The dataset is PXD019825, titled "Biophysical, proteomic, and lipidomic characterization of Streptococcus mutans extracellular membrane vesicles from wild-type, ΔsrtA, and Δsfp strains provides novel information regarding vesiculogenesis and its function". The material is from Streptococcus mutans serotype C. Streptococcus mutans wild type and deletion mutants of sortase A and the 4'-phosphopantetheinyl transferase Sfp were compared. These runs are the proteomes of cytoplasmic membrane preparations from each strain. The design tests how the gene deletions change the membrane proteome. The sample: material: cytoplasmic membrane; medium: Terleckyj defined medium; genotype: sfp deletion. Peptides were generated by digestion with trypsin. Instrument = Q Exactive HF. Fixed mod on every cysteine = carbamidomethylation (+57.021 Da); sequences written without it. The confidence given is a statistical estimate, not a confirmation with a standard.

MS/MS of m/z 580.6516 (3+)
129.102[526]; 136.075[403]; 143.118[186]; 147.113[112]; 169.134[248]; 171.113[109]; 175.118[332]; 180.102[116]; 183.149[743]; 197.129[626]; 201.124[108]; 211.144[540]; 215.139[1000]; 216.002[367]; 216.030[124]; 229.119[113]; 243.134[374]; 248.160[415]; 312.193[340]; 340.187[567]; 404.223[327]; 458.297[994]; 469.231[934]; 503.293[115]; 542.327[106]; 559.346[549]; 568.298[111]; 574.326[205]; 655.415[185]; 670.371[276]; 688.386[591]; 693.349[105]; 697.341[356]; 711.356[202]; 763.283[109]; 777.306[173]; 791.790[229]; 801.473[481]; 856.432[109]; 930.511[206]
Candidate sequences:
- ELPLEEVEIETPITK (confidence 90%)
Chemical formula: C78H130N16O28
Explained intensity: 70%
Backbone bonds with an ion: 10 of 14
Taxon: Streptococcus mutans
Observed mass: 1738.933 Da
Assigned peaks:
| m/z | ion |
|---|---|
| 129.102 | y1-18 |
| 147.113 | y1 |
| 183.149 | internal LP-28 |
| 201.124 | internal EV-28 |
| 211.144 | internal LP |
| 215.139 | a2 |
| 229.119 | internal EV |
| 243.134 | b2 |
| 248.160 | y2 |
| 312.193 | a3 |
| 340.187 | b3 |
| 458.297 | y4 |
| 469.231 | internal PLEE |
| 559.346 | y5 |
| 568.298 | internal PLEEV |
| 670.371 | y6-18 |
| 688.386 | y6 |
| 693.349 | b6-18 |
| 697.341 | internal PLEEVE |
| 711.356 | b6 |
| 801.473 | y7 |
| 930.511 | y8 |